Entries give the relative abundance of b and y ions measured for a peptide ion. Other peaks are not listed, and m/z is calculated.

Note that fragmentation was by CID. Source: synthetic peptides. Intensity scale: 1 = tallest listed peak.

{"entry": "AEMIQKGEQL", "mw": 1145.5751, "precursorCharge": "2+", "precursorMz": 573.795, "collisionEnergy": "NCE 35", "x": [201.087, 260.160, 332.127, 389.203, 408.235, 444.218, 445.212, 446.225, 473.755, 508.247, 538.276, 701.365, 702.378, 758.387, 815.462, 887.429, 946.503, 1015.488], "ab": [0.19, 0.14, 0.32, 0.01, 0.11, 0.10, 0.32, 0.13, 0.45, 1.00, 0.03, 0.11, 0.53, 0.04, 0.36, 0.42, 0.32, 0.08], "ann": ["b2", "y2", "b3", "y3", "y7++", "b8++", "b4", "y4", "y8++", "b9++", "y9++", "b6", "y6", "b7", "y7", "b8", "y8", "b9"]}

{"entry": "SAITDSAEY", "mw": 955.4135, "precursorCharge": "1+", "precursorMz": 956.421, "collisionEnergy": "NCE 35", "x": [311.124, 373.208, 469.193, 488.235, 575.267, 584.220, 646.304, 685.268, 775.347, 798.352], "ab": [0.01, 0.02, 0.03, 0.10, 0.12, 0.05, 0.39, 0.19, 1.00, 0.10], "ann": ["y2", "b4", "y4", "b5", "b6", "y5", "b7", "y6", "b8", "y7"]}

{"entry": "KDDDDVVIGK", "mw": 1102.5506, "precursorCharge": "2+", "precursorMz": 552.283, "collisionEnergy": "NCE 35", "x": [204.134, 244.129, 317.218, 359.156, 416.287, 474.183, 479.230, 488.235, 515.355, 589.210, 630.382, 688.278, 745.409, 787.347, 860.436, 900.431, 957.452, 975.463], "ab": [0.23, 0.04, 0.27, 0.07, 0.12, 0.29, 0.07, 0.07, 0.27, 0.14, 0.23, 0.12, 0.12, 0.36, 0.32, 0.46, 0.14, 1.00], "ann": ["y2", "b2", "y3", "b3", "y4", "b4", "b9++", "y9++", "y5", "b5", "y6", "b6", "y7", "b7", "y8", "b8", "b9", "y9"]}

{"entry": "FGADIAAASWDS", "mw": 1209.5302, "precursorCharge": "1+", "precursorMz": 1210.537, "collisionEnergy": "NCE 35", "x": [391.161, 504.245, 565.225, 575.282, 636.262, 646.320, 707.299, 717.357, 804.389, 820.384, 935.411, 990.468, 1006.448, 1063.469, 1105.495], "ab": [0.05, 0.02, 0.01, 0.07, 0.10, 0.31, 0.13, 0.45, 0.28, 0.07, 0.02, 0.41, 0.02, 0.01, 1.00], "ann": ["b4", "b5", "y5", "b6", "y6", "b7", "y7", "b8", "b9", "y8", "y9", "b10", "y10", "y11", "b11"]}

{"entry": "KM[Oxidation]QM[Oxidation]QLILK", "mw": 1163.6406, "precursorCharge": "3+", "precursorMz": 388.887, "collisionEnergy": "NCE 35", "x": [147.113, 243.686, 260.197, 276.138, 307.715, 340.149, 373.281, 381.233, 396.691, 404.196, 445.262, 453.233, 486.365, 509.775, 518.780, 551.232, 614.424, 679.290, 792.374, 905.458], "ab": [0.13, 0.04, 0.19, 0.30, 0.04, 0.40, 1.00, 0.12, 0.26, 0.12, 0.16, 0.20, 0.40, 0.16, 0.04, 0.07, 0.18, 0.12, 0.04, 0.03], "ann": ["y1", "y4++", "y2", "b2", "y5++", "b5++", "y3", "y6++", "b6++", "b3", "y7++", "b7++", "y4", "b8++", "y8++", "b4", "y5", "b5", "b6", "b7"]}